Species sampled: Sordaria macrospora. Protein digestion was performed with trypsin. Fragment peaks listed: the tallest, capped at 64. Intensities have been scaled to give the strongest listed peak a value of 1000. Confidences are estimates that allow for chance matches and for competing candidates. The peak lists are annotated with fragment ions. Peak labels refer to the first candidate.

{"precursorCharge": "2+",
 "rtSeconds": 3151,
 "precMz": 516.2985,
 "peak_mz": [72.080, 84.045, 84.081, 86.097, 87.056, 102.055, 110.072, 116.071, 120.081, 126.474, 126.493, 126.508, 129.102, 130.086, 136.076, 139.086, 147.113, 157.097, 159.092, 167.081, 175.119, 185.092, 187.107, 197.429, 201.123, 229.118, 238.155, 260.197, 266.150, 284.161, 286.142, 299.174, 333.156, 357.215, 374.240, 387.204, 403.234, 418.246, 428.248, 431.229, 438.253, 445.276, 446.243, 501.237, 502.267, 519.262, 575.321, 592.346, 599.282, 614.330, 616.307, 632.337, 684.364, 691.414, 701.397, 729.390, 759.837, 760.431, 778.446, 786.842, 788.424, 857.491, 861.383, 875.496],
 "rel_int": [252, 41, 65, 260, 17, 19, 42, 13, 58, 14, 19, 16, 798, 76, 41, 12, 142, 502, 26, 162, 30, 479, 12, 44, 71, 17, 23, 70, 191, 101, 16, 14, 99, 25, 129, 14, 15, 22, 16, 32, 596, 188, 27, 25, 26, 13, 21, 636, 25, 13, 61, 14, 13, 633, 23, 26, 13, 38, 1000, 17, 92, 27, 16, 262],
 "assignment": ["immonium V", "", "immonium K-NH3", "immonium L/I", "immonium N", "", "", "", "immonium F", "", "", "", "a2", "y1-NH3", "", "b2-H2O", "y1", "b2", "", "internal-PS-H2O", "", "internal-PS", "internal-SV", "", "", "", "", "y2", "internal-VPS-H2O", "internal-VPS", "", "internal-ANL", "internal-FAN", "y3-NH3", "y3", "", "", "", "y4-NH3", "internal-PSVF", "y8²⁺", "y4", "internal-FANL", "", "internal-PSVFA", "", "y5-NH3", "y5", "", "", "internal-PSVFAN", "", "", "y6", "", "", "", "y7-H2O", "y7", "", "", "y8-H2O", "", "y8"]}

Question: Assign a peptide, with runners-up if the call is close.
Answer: GVPSVFANLK
Assignment confidence: 99%

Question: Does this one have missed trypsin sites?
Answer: Missed sites: 0.